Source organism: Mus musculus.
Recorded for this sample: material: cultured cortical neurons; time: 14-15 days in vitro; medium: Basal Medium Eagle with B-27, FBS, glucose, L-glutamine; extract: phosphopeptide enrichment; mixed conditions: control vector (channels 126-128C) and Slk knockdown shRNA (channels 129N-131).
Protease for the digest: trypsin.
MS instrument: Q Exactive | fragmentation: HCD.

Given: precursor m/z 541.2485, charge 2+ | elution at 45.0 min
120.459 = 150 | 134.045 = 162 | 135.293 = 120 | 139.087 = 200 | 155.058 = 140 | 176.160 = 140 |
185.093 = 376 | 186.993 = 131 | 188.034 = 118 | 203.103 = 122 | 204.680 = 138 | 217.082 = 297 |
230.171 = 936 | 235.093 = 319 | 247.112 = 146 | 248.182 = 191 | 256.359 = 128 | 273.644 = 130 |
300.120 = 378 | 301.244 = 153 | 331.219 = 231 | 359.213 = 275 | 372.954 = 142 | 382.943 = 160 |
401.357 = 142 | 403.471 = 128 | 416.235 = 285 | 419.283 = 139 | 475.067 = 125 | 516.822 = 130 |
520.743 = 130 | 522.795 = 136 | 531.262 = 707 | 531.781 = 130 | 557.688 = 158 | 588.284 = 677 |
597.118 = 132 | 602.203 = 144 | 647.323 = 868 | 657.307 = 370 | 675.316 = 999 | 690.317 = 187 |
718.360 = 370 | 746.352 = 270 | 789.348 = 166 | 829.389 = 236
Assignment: (tmt)-EGDGSATTD
Certainty: very strong
Also possible: none close
PTMs: a TMT 6/10/11-plex tag on the N-terminus
Chemical formula: C39[13C]4H69N10[15N]O21
Monoisotopic mass: 1080.4774 Da
Matched intensity: 63%
Residues whose order the peaks leave open: none
Ions assigned:
| m/z | ion |
|---|---|
| 134.045 | y1 |
| 185.093 | TT-H2O internal |
| 203.103 | TT internal |
| 217.082 | y2-H2O |
| 230.171 | cleaved tag |
| 235.093 | y2 |
| 331.219 | a1 |
| 359.213 | b1 |
| 416.235 | b2 |
| 531.262 | b3 |
| 588.284 | b4 |
| 647.323 | a5 |
| 657.307 | b5-H2O |
| 675.316 | b5 |
| 718.360 | a6 |
| 746.352 | b6 |
| 829.389 | b7-H2O |